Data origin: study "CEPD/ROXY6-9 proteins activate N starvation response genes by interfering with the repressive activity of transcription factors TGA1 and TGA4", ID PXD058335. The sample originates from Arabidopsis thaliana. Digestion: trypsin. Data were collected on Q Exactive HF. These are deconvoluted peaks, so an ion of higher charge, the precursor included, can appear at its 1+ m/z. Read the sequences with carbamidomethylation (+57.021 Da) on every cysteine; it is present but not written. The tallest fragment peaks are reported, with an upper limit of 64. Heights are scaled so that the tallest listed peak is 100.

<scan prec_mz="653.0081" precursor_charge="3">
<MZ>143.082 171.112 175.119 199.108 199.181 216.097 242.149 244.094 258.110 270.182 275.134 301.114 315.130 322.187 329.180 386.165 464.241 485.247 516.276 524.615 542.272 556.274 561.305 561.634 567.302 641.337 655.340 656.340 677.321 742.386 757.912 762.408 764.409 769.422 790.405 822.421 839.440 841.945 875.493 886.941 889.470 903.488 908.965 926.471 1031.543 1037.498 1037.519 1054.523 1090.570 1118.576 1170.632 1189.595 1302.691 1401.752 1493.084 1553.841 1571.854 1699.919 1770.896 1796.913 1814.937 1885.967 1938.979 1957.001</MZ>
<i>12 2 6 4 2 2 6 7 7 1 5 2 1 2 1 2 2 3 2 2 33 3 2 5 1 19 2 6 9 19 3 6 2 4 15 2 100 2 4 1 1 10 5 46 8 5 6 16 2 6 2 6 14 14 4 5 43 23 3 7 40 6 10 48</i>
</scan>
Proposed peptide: no reliable match
Neutral mass: 1956.002 Da